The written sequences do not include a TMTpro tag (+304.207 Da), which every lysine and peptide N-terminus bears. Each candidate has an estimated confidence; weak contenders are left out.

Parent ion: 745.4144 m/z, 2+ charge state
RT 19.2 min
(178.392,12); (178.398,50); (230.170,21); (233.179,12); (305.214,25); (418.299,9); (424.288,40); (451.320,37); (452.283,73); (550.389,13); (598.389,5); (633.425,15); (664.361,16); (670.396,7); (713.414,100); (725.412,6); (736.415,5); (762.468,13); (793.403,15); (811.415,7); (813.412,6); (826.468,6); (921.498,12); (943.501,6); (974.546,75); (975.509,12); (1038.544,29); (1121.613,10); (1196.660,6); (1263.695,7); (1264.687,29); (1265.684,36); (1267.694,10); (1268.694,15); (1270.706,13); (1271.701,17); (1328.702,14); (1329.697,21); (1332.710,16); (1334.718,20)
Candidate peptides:
1. FPDEM[+15.9949]VK [0.99]
Formula: C55[13C]14H110N10[15N]4O19S | Precursor mass error: -0.1 ppm | Matched intensity: 56% | Source protein: ADP-ribose pyrophosphatase (YSA1, Q01976) | Protein positions: 197-203 | Taxon: Saccharomyces cerevisiae
Peaks accounted for:
  305.214 whole tag
  424.288 a1
  451.320 y1
  452.283 b1
  550.389 y2
  633.425 y3-CH4SO
  664.361 b3
  713.414 precursor-CH4SO 2+
  736.415 precursor-H2O 2+
  762.468 y4-CH4SO
  793.403 b4
  826.468 y4
  974.546 y6-CH4SO
  975.509 b6-CH4SO
  1038.544 y6

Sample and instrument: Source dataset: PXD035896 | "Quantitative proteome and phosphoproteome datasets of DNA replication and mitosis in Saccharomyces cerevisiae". Sample: Saccharomyces cerevisiae. Conditions of this sample: strain: W303; material: cells; genotype: wild type; medium: YEPD (yeast extract, peptone, glucose); method: TMT isobaric labelling. Digestion of the proteins employed trypsin. Fragmented by HCD.